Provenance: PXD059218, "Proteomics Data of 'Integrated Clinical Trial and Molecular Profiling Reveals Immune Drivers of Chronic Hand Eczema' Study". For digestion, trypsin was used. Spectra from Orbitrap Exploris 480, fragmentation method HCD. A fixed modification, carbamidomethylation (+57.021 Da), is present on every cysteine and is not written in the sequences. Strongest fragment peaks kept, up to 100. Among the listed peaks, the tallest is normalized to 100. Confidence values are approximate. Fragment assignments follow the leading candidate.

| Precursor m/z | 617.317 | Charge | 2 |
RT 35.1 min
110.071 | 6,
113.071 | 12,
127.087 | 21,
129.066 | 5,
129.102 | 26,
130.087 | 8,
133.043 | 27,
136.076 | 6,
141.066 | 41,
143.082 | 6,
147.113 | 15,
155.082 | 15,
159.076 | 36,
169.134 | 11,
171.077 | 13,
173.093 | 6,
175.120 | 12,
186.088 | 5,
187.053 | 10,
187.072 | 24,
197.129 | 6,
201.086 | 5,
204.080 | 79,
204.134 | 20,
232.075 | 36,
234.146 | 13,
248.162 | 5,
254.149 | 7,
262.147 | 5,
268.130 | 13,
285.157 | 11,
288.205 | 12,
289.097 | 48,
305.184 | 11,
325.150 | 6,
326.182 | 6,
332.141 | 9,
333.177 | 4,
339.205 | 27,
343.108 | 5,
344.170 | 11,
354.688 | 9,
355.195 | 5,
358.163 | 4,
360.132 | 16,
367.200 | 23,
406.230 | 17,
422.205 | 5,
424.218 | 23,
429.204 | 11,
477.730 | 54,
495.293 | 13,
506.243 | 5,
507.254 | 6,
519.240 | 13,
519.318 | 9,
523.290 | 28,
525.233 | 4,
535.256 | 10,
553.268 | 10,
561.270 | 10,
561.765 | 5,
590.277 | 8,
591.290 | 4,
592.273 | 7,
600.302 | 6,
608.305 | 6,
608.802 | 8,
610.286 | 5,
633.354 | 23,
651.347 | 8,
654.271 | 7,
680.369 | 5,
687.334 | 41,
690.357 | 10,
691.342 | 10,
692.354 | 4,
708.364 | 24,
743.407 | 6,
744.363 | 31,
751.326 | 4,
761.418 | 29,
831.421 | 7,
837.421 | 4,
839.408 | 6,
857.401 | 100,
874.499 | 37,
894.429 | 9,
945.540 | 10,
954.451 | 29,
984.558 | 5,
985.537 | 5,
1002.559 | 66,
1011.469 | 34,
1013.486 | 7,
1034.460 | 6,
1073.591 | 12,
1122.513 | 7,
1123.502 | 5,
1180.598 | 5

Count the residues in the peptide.
Peptide length = 12 residues.

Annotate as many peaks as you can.
147.113 = y_1 | 234.146 = y_2 | 305.184 = y_3 | 406.230 = y_4 | 519.318 = y_5 | 633.354 = y_6 | 761.418 = y_7 | 874.499 = y_8 | 945.540 = y_9 | 1002.559 = y_10 | 1073.591 = y_11 | 232.075 = b_2 | 289.097 = b_3 | 360.132 = b_4 | 129.102 = y_1-H2O | 130.087 = y_1-NH3 | 743.407 = y_7-H2O | 984.558 = y_10-H2O | 985.537 = y_10-NH3 | 133.043 = a_1 | 204.080 = a_2 | 332.141 = a_4 | 608.305 = p-H2O++ | 608.802 = p-NH3++

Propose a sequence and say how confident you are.
CAGALQNLTASK, confident, 99%

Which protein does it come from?
Plakophilin-1 (PKP1, Q13835), residues 568 to 579.

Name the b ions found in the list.
b2, b3 and b4.

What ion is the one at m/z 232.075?
Peak at m/z 232.075, assigned b_2: the first 2 residues (CA), charge 1+.

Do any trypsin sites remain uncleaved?
No missed cleavages.